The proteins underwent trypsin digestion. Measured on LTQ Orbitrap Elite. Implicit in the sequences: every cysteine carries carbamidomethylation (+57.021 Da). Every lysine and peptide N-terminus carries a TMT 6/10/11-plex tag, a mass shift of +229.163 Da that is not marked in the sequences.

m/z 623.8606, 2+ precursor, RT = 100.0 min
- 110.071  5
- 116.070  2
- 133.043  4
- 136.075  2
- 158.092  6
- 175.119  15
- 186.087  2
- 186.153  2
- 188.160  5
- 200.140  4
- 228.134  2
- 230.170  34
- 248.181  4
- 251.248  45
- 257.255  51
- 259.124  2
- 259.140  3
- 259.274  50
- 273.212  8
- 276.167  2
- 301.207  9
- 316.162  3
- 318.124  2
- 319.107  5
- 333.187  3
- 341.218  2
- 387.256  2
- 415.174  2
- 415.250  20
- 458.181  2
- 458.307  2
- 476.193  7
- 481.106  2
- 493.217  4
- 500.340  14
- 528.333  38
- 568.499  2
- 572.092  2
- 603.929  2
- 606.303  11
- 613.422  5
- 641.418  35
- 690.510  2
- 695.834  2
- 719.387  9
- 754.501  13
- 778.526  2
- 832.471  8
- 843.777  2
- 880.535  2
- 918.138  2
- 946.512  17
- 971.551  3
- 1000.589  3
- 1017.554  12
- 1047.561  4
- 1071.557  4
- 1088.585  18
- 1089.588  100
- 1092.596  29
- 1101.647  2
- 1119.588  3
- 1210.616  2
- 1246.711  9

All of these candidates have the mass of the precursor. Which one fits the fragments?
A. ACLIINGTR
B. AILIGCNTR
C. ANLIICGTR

ANLIICGTR, option C. b and y ion matches: 6 for A, 5 for B and 14 for C.

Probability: 0.99
Identified fragments: [(175.119, "y1"), (276.167, "y2"), (333.187, "y3"), (493.217, "y4"), (606.303, "y5"), (719.387, "y6"), (832.471, "y7"), (946.512, "y8"), (301.207, "b1"), (415.250, "b2"), (528.333, "b3"), (641.418, "b4"), (754.501, "b5"), (971.551, "b7"), (158.092, "y1-NH3"), (259.140, "y2-NH3"), (316.162, "y3-NH3"), (476.193, "y4-NH3"), (273.212, "a1"), (387.256, "a2"), (500.340, "a3"), (613.422, "a4"), (1246.711, "parent"), (319.107, "int CGT"), (341.218, "int NLI"), (133.043, "C(cam) immonium"), (230.170, "cleaved tag")]